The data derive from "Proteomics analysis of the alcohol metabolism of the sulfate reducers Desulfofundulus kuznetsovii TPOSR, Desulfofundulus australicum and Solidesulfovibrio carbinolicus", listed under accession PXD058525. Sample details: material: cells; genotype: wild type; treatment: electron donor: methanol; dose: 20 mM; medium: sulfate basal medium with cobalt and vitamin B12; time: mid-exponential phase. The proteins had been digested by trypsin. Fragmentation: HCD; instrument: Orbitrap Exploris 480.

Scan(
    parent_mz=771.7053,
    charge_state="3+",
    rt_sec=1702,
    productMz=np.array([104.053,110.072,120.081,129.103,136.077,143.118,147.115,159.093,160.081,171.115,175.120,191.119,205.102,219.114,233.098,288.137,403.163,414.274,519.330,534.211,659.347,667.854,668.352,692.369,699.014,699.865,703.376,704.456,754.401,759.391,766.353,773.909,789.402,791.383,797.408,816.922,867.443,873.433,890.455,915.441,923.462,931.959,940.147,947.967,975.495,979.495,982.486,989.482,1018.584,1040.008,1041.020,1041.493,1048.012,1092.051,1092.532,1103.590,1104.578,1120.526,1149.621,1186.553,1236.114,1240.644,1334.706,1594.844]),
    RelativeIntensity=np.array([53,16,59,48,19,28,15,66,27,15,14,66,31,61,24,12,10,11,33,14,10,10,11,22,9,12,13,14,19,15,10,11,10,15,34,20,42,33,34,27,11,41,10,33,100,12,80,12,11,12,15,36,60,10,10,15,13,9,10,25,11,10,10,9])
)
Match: AFMTETSFSAHKPADFAGLER (confidence 99%)
Modified residues: none
Theoretical neutral mass: 2312.0896 Da
Mass error: +1.9 ppm
Share of listed intensity explained: 50%
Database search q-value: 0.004
Protein match: Amine oxidase (C3Y92_04420, A0A4P6HIY4)
Residues: 343-363
Measured neutral mass: 2312.094 Da
Order taken from the database: A1-F2, S7-F8, S9-A10, P13-D15, F16-E20
Assignments: 975.50 = y9 | 982.49 = y18^2+ | 191.12 = a2 | 219.11 = b2 | 1048.01 = y19^2+ | 120.08 = F immonium | 104.05 = M immonium | 867.44 = y16^2+ | 931.96 = y17^2+ | 205.10 = int(MT-28) | 143.12 = int(GL-28) | 233.10 = int(MT) | 692.37 = y6 | 816.92 = y15^2+ | 110.07 = H immonium | 171.12 = int(GL) | 1103.59 = y10 | 175.12 = y1 | 699.87 = y13^2+ | 1240.64 = y11 | 789.40 = y7-18